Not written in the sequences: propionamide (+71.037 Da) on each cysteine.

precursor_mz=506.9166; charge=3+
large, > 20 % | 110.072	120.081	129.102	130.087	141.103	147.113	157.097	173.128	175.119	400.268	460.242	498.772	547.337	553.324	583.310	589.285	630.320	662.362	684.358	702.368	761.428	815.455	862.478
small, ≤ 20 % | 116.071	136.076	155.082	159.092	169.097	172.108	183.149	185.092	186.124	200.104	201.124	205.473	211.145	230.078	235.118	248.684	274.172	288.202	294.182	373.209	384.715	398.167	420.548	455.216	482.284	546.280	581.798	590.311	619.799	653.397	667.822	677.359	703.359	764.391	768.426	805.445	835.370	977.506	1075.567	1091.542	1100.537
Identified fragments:
110.072 → imm(H)
157.097 → a2
175.119 → y1
185.092 → b2
288.202 → y2
482.284 → y4
553.324 → y5
667.822 → y11++
684.358 → y6
835.370 → b7
1100.537 → y9
Possible sequences:
1. SPPHCELMAGHLR: confident, 99%
Modifications: only the fixed ones
Formula: C64H103N21O18S2
Calculated mass: 1517.7231 Da
Mass error: +3.2 ppm
Explained intensity: 18%
Bonds covered: 7 of 12
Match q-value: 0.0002
Protein's organism: Homo sapiens
Order not shown by the fragments: S1-P2, P3-H4, C5-L7, G10-H11

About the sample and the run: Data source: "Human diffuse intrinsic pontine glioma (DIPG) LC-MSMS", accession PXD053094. Species of origin: Homo sapiens. Experimental condition: material: anti-Flag immunoprecipitate from whole-cell lysate; extract: Flag affinity pull-down, SDS-PAGE gel bands. The protein sample was treated with trypsin for digestion. Instrument: Q Exactive HF, HCD.